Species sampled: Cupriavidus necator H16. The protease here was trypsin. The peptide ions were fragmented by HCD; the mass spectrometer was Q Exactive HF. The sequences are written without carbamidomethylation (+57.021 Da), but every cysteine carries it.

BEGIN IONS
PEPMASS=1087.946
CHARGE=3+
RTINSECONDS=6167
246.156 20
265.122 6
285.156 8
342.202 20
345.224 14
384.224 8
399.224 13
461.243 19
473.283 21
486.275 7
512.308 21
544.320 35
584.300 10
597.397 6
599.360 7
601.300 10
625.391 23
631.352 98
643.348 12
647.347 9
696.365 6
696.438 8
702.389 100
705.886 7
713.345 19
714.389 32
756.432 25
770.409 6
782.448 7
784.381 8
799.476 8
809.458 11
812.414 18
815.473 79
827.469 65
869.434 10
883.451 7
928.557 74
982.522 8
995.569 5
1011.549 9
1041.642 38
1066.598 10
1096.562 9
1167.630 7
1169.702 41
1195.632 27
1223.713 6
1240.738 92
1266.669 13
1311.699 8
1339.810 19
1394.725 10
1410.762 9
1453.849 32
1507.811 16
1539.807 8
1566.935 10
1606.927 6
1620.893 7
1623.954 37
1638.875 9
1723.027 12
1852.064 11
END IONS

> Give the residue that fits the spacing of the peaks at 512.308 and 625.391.
The difference is 113.083, which corresponds to leucine or isoleucine (L/I), residue mass 113.084.

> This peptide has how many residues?
Number of residues: 33.

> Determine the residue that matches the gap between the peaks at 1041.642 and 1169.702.
Here the gap is 128.060, a match for glutamine (Q) with its residue mass of 128.059.

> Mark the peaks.
* 246.16 = y2
* 285.16 = internal-GLN
* 342.20 = b3
* 345.22 = y3
* 384.22 = internal-VGLN
* 399.22 = internal-LDLG
* 473.28 = y4
* 512.31 = b5
* 544.32 = y5
* 597.40 = a6
* 625.39 = b6
* 631.35 = y6
* 702.39 = y7
* 756.43 = b7
* 799.48 = a8
* 809.46 = b8-H2O
* 815.47 = y8
* 827.47 = b8
* 928.56 = y9
* 1041.64 = y10
* 1066.60 = b11
* 1169.70 = y11
* 1223.71 = y12-NH3
* 1240.74 = y12
* 1311.70 = b14
* 1339.81 = y13
* 1410.76 = b15
* 1453.85 = y14
* 1539.81 = b16
* 1566.94 = y15
* 1606.93 = y16-NH3
* 1623.95 = y16
* 1638.88 = b17
* 1723.03 = y17
* 1852.06 = y18

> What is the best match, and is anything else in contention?
  LLDLGLMAPAASSAVEVGLNVAQLLLASAQVAR | 99%

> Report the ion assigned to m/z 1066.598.
m/z 1066.598 represents b11, namely the first 11 residues (LLDLGLMAPAA), charge 1+.

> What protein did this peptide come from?
DUF2134 domain-containing protein (H16_B0192, Q0K4T1), residues 283 to 315.